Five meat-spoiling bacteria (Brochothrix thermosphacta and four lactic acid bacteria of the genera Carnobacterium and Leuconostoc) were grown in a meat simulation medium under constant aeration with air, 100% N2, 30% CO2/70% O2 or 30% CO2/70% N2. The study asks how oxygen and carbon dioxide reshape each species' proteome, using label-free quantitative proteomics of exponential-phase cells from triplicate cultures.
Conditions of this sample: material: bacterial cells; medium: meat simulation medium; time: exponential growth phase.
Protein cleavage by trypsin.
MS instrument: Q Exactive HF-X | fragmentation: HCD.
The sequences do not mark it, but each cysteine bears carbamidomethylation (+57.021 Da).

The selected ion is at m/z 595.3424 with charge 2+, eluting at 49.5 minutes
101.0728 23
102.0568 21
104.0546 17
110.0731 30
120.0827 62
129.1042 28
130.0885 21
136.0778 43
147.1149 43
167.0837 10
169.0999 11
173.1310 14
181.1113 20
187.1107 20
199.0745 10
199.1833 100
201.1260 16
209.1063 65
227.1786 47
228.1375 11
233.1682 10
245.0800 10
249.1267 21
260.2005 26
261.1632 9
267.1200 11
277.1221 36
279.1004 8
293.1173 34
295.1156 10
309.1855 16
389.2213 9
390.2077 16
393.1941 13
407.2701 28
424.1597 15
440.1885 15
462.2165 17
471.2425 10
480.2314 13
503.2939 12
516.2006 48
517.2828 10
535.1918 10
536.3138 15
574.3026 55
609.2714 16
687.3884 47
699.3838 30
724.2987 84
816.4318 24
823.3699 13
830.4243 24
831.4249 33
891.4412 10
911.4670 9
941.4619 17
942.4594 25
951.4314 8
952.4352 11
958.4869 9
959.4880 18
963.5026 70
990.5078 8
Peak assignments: {"101.0728": "immonium Q", "102.0568": "immonium E", "120.0827": "immonium F", "129.1042": "y1-H2O", "130.0885": "y1-NH3", "147.1149": "y1", "199.1833": "a2", "227.1786": "b2", "228.1375": "internal LGG", "389.2213": "y3", "390.2077": "internal IFE", "503.2939": "b4", "517.2828": "y5", "574.3026": "y6", "687.3884": "y7", "816.4318": "y8", "963.5026": "y9"}
Putative IDs:
1) IIFELGGANQK - 99%
Modifications: none
Calculated mass: 1188.6503 Da
Matched intensity: 39%
Observed mass: 1188.670 Da
Stretches of unproven order: G7-A8, N9-Q10
Likely interfering peptide: HAPSSEDVQMYEFLK, 3+, precursor 594.29. Ions: b2 209.1063, y2 260.2005, b4 393.1941, y3 407.2701, y4 536.3138, b6 609.2714, y5 699.3838, b7 724.2987, b8 823.3699, y6 830.4243, b9 951.4314, y7 958.4869